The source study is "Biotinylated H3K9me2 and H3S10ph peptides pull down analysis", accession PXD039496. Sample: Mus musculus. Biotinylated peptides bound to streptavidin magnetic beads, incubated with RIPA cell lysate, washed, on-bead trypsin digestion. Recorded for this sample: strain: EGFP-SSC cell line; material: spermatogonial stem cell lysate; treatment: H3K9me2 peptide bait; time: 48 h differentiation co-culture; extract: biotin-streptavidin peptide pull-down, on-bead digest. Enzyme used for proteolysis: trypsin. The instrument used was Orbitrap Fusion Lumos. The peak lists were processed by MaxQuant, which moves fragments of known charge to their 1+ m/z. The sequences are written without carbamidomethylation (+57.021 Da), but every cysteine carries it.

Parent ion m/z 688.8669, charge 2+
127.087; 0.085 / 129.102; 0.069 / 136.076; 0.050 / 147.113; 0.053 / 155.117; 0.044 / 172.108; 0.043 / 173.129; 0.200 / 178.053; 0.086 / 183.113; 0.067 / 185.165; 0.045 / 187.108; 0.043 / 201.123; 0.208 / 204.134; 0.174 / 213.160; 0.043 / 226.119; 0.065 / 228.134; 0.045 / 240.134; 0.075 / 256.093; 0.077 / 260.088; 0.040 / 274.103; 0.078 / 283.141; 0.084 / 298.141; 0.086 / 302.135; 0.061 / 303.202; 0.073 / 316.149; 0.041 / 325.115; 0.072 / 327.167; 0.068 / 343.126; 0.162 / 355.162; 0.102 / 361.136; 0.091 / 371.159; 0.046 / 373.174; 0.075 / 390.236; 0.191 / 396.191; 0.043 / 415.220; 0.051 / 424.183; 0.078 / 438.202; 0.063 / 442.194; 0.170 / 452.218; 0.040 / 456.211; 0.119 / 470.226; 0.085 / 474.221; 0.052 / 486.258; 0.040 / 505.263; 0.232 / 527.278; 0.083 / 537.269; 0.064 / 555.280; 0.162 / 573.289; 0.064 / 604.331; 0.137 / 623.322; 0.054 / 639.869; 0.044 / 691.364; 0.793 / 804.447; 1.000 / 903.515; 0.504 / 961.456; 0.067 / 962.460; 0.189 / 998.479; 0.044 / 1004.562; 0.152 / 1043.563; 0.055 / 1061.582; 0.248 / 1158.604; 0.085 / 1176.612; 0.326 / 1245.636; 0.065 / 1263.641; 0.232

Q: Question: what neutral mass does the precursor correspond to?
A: 1375.719 Da, from (m/z − 1.00728) × 2.

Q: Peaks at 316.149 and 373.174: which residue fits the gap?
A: Here the gap is 57.025, a match for glycine (G) with its residue mass of 57.021.

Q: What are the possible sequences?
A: LSDGTVISVDSVGK
Confidence: 99%

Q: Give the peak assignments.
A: 129.102 y1-H2O, 147.113 y1, 173.129 a2, 183.113 b2-H2O, 185.165 internal-VI-CO, 187.108 y2-NH3, 201.123 b2, 204.134 y2, 213.160 internal-VI, 256.093 internal-DGT-H2O, 260.088 internal-SDG, 274.103 internal-DGT, 298.141 b3-H2O, 302.135 internal-SVD, 303.202 y3, 316.149 b3, 355.162 b4-H2O, 361.136 internal-SDGT, 373.174 b4, 390.236 y4, 415.220 internal-ISVD, 456.211 b5-H2O, 474.221 b5, 505.263 y5, 555.280 b6-H2O, 573.289 b6, 604.331 y6, 623.322 y13-H2O^2+, 691.364 y7, 804.447 y8, 903.515 y9, 1004.562 y10, 1061.582 y11, 1158.604 y12-H2O, 1176.612 y12, 1245.636 y13-H2O, 1263.641 y13

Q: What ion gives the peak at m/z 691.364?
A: It is y7 at m/z 691.364: the last 7 residues (SVDSVGK), charge 1+.

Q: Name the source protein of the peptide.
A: U3 small nucleolar RNA-associated protein 4 homolog (Utp4, Q8R2N2), residues 204 to 217.